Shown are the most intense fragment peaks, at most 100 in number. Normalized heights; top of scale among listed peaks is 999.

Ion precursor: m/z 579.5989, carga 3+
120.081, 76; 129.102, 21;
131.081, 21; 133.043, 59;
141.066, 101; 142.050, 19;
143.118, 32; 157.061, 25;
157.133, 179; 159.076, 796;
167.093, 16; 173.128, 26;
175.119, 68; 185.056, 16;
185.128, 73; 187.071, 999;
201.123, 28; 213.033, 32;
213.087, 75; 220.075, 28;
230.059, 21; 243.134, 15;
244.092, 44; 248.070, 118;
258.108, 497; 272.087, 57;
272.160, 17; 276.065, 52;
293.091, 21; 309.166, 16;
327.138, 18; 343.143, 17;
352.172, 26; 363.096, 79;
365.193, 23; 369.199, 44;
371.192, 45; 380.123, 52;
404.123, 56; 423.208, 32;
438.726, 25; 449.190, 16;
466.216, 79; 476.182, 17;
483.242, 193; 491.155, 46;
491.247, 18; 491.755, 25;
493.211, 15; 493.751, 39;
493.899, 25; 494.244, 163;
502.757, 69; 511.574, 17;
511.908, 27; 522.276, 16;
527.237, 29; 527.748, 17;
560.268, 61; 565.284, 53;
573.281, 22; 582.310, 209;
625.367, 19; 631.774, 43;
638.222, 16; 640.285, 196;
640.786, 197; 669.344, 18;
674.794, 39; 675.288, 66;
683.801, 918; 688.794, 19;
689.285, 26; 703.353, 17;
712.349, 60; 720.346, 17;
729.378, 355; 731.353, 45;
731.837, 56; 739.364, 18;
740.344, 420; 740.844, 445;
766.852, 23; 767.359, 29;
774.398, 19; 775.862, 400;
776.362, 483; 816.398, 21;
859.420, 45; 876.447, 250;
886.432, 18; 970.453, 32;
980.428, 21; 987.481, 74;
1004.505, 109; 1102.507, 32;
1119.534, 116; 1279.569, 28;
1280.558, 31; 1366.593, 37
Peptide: DAALSC[Carbamidomethyl]DQFFVNH[Carbamidomethyl]R
How sure: 90%
Modified residues: carbamidomethylation on C6 and carbamidomethylation on H13
Elemental formula: C74H109N23O24S
Theoretical neutral mass: 1735.7737 Da
Error: +0.7 ppm
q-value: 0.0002
Observed mass: 1735.775 Da
Stretches of unproven order: D1-A2
Labelled peaks: b2 187.071; y10^2 683.801; a2 159.076; b3 258.108; y12^2 isotope 776.362; y11^2 isotope 740.844; y11^2 740.344; y12^2 775.862; y5 729.378; y6 876.447; y4 582.310; y9^2 isotope 640.786; y9^2 640.285; y3 483.242; internal-AL-CO 157.133; y7-NH3^2 494.244; internal-SC[Carbamidomethyl] 248.070; y8 1119.534; y7 1004.505; internal-SC[Carbamidomethyl]D 363.096; y3-NH3 466.216; imm F 120.081; y7-NH3 987.481; internal-AL 185.128; y7^2 502.757; y1 175.119; y10-NH3^2 675.288; y8^2 560.268; y5-NH3 712.349; imm C(cam) 133.043; internal-C[Carbamidomethyl]DQ 404.123; y11-NH3^2 731.837; y4-NH3 565.284; internal-C[Carbamidomethyl]D 276.065; internal-SC[Carbamidomethyl]DQ 491.155; b4 371.192; y6-NH3 859.420; y2 369.199; internal-DQ 244.092; y9-NH3^2 631.774; y10-H2O^2 674.794; y10 1366.593; y8-NH3 1102.507; y12-H2O^2 isotope 767.359; internal-SC[Carbamidomethyl]-CO 220.075; y9 1279.569; internal-LS 201.123; y2-NH3 352.172; internal-LS-CO 173.128; y11^3 493.899; y6^2 438.726; y12-H2O^2 766.852; y5^2 365.193; internal-SC[Carbamidomethyl]-H2O 230.059; internal-LSC[Carbamidomethyl]D 476.182; internal-ALS 272.160

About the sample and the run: Sample details: method: data-dependent acquisition. The protease used was trypsin. Peptides were fragmented with HCD.